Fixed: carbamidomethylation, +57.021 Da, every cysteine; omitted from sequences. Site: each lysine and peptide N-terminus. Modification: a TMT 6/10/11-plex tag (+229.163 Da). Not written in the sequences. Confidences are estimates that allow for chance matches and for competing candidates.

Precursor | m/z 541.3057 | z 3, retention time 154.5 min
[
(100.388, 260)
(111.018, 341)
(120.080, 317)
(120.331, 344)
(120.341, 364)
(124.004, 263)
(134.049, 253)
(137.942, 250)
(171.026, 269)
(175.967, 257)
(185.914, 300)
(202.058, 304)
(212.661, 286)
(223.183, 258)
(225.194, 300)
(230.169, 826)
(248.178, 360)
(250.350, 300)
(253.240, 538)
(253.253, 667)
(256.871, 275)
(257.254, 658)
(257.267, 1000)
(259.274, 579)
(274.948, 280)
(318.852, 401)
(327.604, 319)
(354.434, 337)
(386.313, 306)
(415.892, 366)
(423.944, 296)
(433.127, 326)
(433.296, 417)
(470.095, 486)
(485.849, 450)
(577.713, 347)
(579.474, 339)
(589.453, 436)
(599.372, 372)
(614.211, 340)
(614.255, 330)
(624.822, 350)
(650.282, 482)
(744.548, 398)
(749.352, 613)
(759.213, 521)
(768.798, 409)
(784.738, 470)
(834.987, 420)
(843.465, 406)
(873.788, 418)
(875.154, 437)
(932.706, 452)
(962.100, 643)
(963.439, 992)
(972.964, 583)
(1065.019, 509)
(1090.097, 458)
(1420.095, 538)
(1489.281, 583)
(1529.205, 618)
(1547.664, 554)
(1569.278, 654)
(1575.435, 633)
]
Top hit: MCEVVDILGK (confidence 90%)
Elemental formula: C65[13C]8H126N14[15N]2O20S2
Calculated monoisotopic mass: 1620.8985 Da
Precursor error: -2.0 ppm
Intensity explained: 12%
Backbone bonds with an ion: 4 of 9
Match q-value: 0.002
Species: Mytilus galloprovincialis
Interpreted peaks: {"230.169": "intact tag", "433.296": "y2", "650.282": "b3", "749.352": "b4", "963.439": "b6"}

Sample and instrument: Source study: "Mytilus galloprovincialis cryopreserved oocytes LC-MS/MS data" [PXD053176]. Sampled organism(s): Mytilus galloprovincialis. Conditions of this sample: material: oocytes; multiplexed conditions: seawater control, DMSO 1.5 M, ethylene glycol 1.5 M, each cryoprotectant with flash freezing or monitored slow freezing; fraction: 5. Proteins were digested with trypsin. The mass spectrometer used for acquisition was LTQ Orbitrap Elite.